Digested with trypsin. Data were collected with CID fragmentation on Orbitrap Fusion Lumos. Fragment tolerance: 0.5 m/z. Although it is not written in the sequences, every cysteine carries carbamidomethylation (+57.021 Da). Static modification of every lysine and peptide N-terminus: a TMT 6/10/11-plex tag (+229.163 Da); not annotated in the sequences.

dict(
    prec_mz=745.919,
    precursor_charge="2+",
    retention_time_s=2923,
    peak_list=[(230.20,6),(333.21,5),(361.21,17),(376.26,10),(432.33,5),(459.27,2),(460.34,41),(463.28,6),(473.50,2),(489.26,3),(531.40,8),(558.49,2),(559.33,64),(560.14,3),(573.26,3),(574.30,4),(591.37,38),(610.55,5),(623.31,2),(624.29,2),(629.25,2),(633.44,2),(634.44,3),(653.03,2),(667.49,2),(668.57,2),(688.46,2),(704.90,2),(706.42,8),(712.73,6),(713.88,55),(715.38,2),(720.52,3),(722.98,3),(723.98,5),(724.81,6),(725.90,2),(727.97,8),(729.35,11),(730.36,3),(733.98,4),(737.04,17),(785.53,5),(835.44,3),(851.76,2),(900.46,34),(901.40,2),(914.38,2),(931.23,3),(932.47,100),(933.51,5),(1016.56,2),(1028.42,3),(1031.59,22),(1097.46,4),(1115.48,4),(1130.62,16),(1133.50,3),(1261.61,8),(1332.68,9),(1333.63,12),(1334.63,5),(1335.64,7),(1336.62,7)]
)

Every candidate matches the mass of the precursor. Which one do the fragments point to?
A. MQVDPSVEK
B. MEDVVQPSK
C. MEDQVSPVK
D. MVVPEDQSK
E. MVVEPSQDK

Answer D: MVVPEDQSK. Tally of matched b and y ions: 5 for A, 9 for B, 5 for C, 15 for D and 11 for E.

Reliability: 99%
Interpreted peaks: y1 376.26, y2 463.28, y3 591.37, y4 706.42, y5 835.44, y6 932.47, y7 1031.59, y8 1130.62, b1 361.21, b2 460.34, b3 559.33, b5 785.53, b6 900.46, b7 1028.42, b8 1115.48, y3-H2O 573.26, y3-NH3 574.30, y4-H2O 688.46, y6-H2O 914.38, b8-H2O 1097.46, a1 333.21, a2 432.33, a3 531.40, precursor-H2O++ 737.04, b3 isotope 560.14, b6 isotope 901.40, y6 isotope 933.51